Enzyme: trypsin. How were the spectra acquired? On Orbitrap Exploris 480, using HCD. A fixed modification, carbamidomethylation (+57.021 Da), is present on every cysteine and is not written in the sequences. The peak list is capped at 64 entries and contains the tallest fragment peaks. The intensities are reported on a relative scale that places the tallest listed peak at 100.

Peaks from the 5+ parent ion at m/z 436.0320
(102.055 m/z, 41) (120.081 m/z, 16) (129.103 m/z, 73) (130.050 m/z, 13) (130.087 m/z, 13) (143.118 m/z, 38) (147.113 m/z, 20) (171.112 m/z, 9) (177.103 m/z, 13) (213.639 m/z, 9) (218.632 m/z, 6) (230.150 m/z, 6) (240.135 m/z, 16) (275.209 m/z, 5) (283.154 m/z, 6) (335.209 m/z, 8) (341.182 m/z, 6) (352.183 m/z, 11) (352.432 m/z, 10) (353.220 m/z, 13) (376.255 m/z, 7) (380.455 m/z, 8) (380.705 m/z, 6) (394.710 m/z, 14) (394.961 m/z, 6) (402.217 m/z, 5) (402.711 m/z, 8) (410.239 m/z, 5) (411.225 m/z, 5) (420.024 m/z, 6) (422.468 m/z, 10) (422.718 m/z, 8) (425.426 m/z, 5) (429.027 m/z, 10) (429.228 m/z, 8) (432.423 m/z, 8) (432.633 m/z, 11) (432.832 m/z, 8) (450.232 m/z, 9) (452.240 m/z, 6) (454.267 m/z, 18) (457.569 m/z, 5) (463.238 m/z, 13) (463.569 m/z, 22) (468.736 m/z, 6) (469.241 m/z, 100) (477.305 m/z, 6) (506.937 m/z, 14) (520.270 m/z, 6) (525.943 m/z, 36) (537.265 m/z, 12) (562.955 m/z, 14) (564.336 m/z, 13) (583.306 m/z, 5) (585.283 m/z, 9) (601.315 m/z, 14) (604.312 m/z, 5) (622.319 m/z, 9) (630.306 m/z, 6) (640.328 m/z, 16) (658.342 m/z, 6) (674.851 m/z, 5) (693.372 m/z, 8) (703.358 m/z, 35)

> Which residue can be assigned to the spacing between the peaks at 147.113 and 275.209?
The match is lysine (K): gap 128.096, residue mass 128.095.

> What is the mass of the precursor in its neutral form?
The neutral mass is 2175.124 Da, from (m/z − 1.00728) × 5.

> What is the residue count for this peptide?
Length: 19 residues.

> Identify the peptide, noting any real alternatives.
EKLTEGLGFKHDQESTTKK
Confidence: 99%
Alternatives: nothing close

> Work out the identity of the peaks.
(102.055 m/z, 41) [a1] (120.081 m/z, 16) [imm F] (129.103 m/z, 73) [y1-H2O] (130.050 m/z, 13) [?] (130.087 m/z, 13) [y1-NH3] (143.118 m/z, 38) [internal-GL-CO] (147.113 m/z, 20) [y1] (171.112 m/z, 9) [internal-GL] (177.103 m/z, 13) [?] (213.639 m/z, 9) [?] (218.632 m/z, 6) [?] (230.150 m/z, 6) [a2] (240.135 m/z, 16) [b2-H2O] (275.209 m/z, 5) [y2] (283.154 m/z, 6) [?] (335.209 m/z, 8) [?] (341.182 m/z, 6) [?] (352.183 m/z, 11) [?] (352.432 m/z, 10) [?] (353.220 m/z, 13) [b3-H2O] (376.255 m/z, 7) [y3] (380.455 m/z, 8) [?] (380.705 m/z, 6) [?] (394.710 m/z, 14) [?] (394.961 m/z, 6) [?] (402.217 m/z, 5) [y7-H2O²⁺] (402.711 m/z, 8) [y7-NH3²⁺] (410.239 m/z, 5) [?] (411.225 m/z, 5) [y7²⁺] (420.024 m/z, 6) [?] (422.468 m/z, 10) [?] (422.718 m/z, 8) [?] (425.426 m/z, 5) [?] (429.027 m/z, 10) [?] (429.228 m/z, 8) [?] (432.423 m/z, 8) [?] (432.633 m/z, 11) [?] (432.832 m/z, 8) [?] (450.232 m/z, 9) [y11³⁺] (452.240 m/z, 6) [?] (454.267 m/z, 18) [b4-H2O] (457.569 m/z, 5) [?] (463.238 m/z, 13) [?] (463.569 m/z, 22) [?] (468.736 m/z, 6) [y8²⁺] (469.241 m/z, 100) [y12³⁺] (477.305 m/z, 6) [y4] (506.937 m/z, 14) [y13³⁺] (520.270 m/z, 6) [?] (525.943 m/z, 36) [y14³⁺] (537.265 m/z, 12) [y9²⁺] (562.955 m/z, 14) [?] (564.336 m/z, 13) [y5] (583.306 m/z, 5) [b5-H2O] (585.283 m/z, 9) [?] (601.315 m/z, 14) [b5] (604.312 m/z, 5) [?] (622.319 m/z, 9) [?] (630.306 m/z, 6) [?] (640.328 m/z, 16) [y17³⁺] (658.342 m/z, 6) [b6] (674.851 m/z, 5) [y11²⁺] (693.372 m/z, 8) [y6] (703.358 m/z, 35) [y12²⁺]

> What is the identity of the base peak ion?
m/z 469.241 is y12³⁺: the last 12 residues (GFKHDQESTTKK), charge 3+.

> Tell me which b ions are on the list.
b5 and b6.